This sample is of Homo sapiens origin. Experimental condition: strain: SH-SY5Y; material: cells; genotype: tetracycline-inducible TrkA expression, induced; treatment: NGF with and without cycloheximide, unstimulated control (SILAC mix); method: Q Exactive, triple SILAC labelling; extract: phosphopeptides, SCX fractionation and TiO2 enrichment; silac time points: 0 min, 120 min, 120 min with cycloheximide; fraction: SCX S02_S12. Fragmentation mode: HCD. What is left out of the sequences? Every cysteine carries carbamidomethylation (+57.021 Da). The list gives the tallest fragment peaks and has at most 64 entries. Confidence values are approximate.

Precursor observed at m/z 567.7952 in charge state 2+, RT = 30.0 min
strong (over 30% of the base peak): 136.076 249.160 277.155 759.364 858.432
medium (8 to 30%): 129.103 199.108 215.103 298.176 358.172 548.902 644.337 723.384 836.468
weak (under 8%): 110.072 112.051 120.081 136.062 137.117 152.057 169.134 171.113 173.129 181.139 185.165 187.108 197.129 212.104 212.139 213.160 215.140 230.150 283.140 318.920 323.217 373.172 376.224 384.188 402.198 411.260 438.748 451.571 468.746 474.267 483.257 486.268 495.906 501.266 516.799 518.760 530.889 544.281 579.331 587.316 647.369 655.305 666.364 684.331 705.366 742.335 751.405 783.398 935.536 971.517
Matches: {"YLVDGTKPNAG": "high, 99%"}
Modifications: none
Formula: C50H79N13O17
Error: +3.7 ppm
Backbone bonds with an ion: 7 of 10
Protein: Protein AATF (AATF, Q9NY61)
Protein positions: 305-315
Species: Homo sapiens
Measured neutral mass: 1133.576 Da
Assigned peaks: imm. Y 136.08; internal-LV-CO 185.17; internal-VD-CO 187.11; internal-PN 212.10; internal-TK-H2O 212.14; internal-LV 213.16; internal-VD 215.10; internal-TK 230.15; a2 249.16; b2 277.16; internal-PNA 283.14; y4 358.17; internal-VDGT 373.17; b3 376.22; internal-DGTK 402.20; y5 486.27; y6 587.32; y7 644.34; y8-NH3 742.34; y8 759.36; y9 858.43; y10 971.52